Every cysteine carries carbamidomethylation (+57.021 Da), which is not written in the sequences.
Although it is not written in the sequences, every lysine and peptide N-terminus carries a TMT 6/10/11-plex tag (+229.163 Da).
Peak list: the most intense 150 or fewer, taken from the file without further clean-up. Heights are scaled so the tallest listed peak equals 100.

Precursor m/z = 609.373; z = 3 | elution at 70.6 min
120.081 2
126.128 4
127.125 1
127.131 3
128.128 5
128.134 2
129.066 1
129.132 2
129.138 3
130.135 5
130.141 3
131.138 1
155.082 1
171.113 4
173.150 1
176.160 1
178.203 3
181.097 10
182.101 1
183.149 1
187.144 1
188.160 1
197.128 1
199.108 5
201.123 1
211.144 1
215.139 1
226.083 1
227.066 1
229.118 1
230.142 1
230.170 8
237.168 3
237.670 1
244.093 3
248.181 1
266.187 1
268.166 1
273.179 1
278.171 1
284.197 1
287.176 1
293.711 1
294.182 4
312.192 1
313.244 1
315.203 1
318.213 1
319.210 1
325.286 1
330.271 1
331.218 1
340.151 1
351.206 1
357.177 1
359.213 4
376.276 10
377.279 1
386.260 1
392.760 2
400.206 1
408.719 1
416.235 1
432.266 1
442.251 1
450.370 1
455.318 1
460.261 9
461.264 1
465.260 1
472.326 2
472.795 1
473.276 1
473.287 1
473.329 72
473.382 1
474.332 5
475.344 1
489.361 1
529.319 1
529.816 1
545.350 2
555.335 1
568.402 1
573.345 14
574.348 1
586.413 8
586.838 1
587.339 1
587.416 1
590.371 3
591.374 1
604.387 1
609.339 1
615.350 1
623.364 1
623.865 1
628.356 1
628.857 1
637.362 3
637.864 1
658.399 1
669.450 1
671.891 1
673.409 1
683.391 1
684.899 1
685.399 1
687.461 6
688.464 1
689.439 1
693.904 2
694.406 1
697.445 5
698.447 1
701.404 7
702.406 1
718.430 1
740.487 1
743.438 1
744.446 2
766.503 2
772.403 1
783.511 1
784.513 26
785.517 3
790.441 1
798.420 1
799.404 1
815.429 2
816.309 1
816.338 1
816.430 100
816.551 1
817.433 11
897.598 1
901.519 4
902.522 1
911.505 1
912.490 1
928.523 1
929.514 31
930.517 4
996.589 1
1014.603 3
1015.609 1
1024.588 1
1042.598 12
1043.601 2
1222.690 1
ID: ETLQDLLPTLPK 99%
Share of listed intensity explained: 88%; Cleavages seen: 11 of 11; Protein: SEC14-like protein 4 (Sec14l4, Q8R0F9); Location: 21-32; Organism: Mus musculus; Precursor neutral mass: 1825.097 Da
Fragment matches:
126.128 reporter
127.125 reporter
127.131 reporter
128.128 reporter
128.134 reporter
129.132 reporter
129.138 reporter
130.135 reporter
130.141 reporter
131.138 reporter
171.113 int(PT-CO)
181.097 int(PT-H2O)
182.101 int(PT-H2O) isotope
183.149 int(LP-CO)
187.144 int(TL-CO)
197.128 int(TL-H2O)
199.108 int(PT)
201.123 int(DL-CO)
211.144 int(LP)
215.139 int(TL)
229.118 int(DL)
230.170 intact tag
237.168 y2++
237.670 y2++ isotope
244.093 int(QD)
293.711 y3++
294.182 int(LPT-H2O)
312.192 int(LPT)
331.218 a1
357.177 int(LQD)
359.213 b1
376.276 y1
377.279 y1 isotope
392.760 y5++
432.266 a2
442.251 b2-H2O
455.318 y2-H2O
460.261 b2
461.264 b2 isotope
473.329 y2
474.332 y2 isotope
545.350 a3
555.335 b3-H2O
568.402 y3-H2O
573.345 b3
574.348 b3 isotope
586.413 y3
587.416 y3 isotope
669.450 y4-H2O
673.409 a4
683.391 b4-H2O
687.461 y4
688.464 y4 isotope
701.404 b4
702.406 b4 isotope
766.503 y5-H2O
784.513 y5
785.517 y5 isotope
798.420 b5-H2O
799.404 b5-NH3
816.430 b5
817.433 b5 isotope
897.598 y6
901.519 a6
902.522 a6 isotope
911.505 b6-H2O
912.490 b6-NH3
929.514 b6
930.517 b6 isotope
1014.603 a7
1015.609 a7 isotope
1024.588 b7-H2O
1042.598 b7
1043.601 b7 isotope
1222.690 b9-H2O

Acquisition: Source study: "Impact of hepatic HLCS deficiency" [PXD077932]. Source organism: Mus musculus. Sample conditions: run type: fraction series; material: liver; genotype: Hlcs floxed; time: 24 h fasted; tmt mix: eGFP-injected control and iCre-injected Hlcs liver knockout; fraction: 10. Protease used: trypsin. Instrument and fragmentation method: Orbitrap Fusion Lumos, HCD.